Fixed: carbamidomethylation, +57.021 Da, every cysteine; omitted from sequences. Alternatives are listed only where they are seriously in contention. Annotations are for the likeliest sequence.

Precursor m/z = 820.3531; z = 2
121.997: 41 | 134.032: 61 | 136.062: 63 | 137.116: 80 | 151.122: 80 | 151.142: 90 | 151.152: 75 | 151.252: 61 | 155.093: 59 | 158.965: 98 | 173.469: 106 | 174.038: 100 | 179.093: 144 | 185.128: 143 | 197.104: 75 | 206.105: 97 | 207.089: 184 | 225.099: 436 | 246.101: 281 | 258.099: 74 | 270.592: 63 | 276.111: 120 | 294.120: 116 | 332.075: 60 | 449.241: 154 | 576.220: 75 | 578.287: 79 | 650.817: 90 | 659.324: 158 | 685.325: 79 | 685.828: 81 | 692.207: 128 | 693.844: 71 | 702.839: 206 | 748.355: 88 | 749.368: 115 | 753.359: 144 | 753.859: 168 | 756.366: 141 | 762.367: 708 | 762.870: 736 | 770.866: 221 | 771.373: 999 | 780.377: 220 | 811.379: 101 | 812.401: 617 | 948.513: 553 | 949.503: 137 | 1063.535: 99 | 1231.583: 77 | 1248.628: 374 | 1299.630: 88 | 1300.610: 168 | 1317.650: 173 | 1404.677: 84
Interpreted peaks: 185.128: y1 +R(+10); 449.241: y3 +TY; 578.287: y4 +E; 812.401: y6 +PH; 948.513: y7 +K(+8); 1063.535: y8 +D; 1248.628: y10 +GQ; 225.099: b2 +HS; 692.207: b6; 1231.583: y10-17; 1317.650: y11-98; 659.324: y11-98(2+); 1404.677: y12-98; 702.839: y12-98(2+); 207.089: b2-18; 294.120: b3-98; 197.104: a2; 771.373: precursor-98(2+); 949.503: y7 13C
First choice: HSS(ph)GQDK(+8)PHETYR(+10)
Reliability: 0.99
Other candidates: nothing close
Precursor mass error: +0.6 ppm | Matched intensity: 49% | Bond coverage: 8 of 12 | Source protein: General transcription factor 3C polypeptide 1 (GTF3C1, Q12789) | Position in protein: 601-613 | Stretches of unproven order: H1-S2, G4-Q5, P8-H9, T11-Y12

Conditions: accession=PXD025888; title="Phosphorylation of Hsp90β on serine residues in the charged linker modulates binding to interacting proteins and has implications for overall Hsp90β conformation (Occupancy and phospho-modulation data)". Organism of origin: Homo sapiens. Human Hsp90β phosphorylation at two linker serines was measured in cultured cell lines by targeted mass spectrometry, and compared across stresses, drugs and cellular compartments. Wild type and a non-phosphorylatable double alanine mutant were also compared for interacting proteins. The experiment used Orbitrap Fusion as its mass spectrometer.